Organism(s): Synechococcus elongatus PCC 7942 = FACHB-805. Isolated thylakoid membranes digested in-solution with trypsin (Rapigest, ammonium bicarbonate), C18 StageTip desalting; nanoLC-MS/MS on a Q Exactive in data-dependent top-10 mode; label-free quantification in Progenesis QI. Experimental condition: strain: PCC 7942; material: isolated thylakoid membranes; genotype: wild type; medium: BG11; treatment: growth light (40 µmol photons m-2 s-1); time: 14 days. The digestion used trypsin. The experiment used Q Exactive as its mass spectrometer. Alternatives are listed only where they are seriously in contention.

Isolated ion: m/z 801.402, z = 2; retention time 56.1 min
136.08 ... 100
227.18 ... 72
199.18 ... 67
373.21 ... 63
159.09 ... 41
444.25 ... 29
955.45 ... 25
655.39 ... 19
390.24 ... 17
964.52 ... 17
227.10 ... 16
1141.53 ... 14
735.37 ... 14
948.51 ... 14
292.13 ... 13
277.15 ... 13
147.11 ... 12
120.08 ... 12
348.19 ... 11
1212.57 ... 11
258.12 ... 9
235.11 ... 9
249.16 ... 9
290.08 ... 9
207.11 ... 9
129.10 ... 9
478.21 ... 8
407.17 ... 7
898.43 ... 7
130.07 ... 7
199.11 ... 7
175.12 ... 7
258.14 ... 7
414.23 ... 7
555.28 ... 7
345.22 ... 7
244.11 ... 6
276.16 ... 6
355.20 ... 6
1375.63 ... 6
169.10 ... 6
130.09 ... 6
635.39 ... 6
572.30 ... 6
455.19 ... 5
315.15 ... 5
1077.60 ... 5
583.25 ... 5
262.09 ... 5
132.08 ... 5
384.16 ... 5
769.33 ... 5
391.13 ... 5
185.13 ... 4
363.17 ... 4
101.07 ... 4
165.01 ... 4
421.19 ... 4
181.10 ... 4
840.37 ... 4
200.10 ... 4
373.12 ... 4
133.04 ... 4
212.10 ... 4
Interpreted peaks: 147.11 (y(1)), 276.16 (y(2)), 373.21 (y(3)), 444.25 (y(4)), 572.30 (y(5)), 735.37 (y(6)), 898.43 (y(7)), 955.45 (y(8)), 1141.53 (y(9)), 1212.57 (y(10)), 1375.63 (y(11)), 227.18 (b(2)), 390.24 (b(3)), 129.10 (y(1)-H2O), 130.09 (y(1)-NH3), 258.14 (y(2)-H2O), 355.20 (y(3)-H2O), 555.28 (y(5)-NH3), 199.18 (a(2)), 169.10 (AP internal), 199.11 (PE-CO internal), 200.10 (QA internal), 207.11 (YA-CO internal), 227.10 (PE internal), 235.11 (YA internal), 244.11 (WG internal), 249.16 (LY-CO internal), 258.12 (AW internal), 277.15 (LY internal), 292.13 (YQ internal), 315.15 (AWG internal), 348.19 (LYA internal), 363.17 (YQA internal), 384.16 (GYY internal), 407.17 (WGY internal), 421.19 (YAW internal), 455.19 (YYQ internal), 478.21 (YAWG internal), 101.07 (imm. Q), 136.08 (imm. Y), 159.09 (imm. W)
Plausible peptides:
* ILYAWGYYQAPEK	99%
Calculated monoisotopic mass: 1600.7926 Da | Backbone bonds with an ion: 11 of 12 | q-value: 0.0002 | Neutral mass: 1600.789 Da | Stretches of unproven order: none